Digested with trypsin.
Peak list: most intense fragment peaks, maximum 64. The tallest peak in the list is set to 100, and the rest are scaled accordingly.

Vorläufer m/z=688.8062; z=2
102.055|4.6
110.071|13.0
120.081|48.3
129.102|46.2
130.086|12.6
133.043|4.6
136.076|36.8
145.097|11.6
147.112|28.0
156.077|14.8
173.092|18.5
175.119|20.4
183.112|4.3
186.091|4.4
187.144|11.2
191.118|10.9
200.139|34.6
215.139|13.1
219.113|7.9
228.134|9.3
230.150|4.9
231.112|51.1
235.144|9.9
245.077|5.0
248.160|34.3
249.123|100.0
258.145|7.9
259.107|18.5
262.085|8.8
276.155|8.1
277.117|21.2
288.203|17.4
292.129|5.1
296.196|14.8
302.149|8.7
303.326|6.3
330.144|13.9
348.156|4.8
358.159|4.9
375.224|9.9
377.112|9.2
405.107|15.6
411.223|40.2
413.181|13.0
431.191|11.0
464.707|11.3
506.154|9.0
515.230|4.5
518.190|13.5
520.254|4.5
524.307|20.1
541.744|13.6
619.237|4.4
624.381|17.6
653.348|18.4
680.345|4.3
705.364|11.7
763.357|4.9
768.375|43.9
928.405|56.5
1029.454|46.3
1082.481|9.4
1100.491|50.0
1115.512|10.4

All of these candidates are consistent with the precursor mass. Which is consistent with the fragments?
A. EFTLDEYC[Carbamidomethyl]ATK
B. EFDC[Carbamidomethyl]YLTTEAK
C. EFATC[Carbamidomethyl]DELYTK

Option C: EFATC[Carbamidomethyl]DELYTK. Matched ions (b and y): 4 for A, 3 for B and 13 for C.

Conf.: confident
What each peak is: 249.123 a_2+; 928.405 y_7+; 1100.491 y_9+; 120.081 imm. F; 1029.454 y_8+; 129.102 y_1-H2O+; 768.375 y_6+; 411.223 y_3+; 136.076 imm. Y; 248.160 y_2+; 147.112 y_1+; 277.117 b_2+; 524.307 y_4+; 173.092 internal-AT; 259.107 b_2-H2O+; 653.348 y_5+; 405.107 internal-C[Carbamidomethyl]DE; 330.144 b_3-H2O+; 541.744 y_9-H2O++; 518.190 internal-C[Carbamidomethyl]DEL; 130.086 y_1-NH3+; 145.097 internal-AT-CO; 464.707 y_7++; 431.191 b_4-H2O+; 191.118 internal-FA-CO; 1082.481 y_9-H2O+; 377.112 internal-TC[Carbamidomethyl]D; 506.154 internal-TC[Carbamidomethyl]DE; 262.085 internal-TC[Carbamidomethyl]; 219.113 internal-FA; 245.077 internal-DE; 358.159 internal-DEL; 230.150 y_2-H2O+; 348.156 b_3+; 102.055 a_1+; 133.043 imm. C(cam); 515.230 y_8++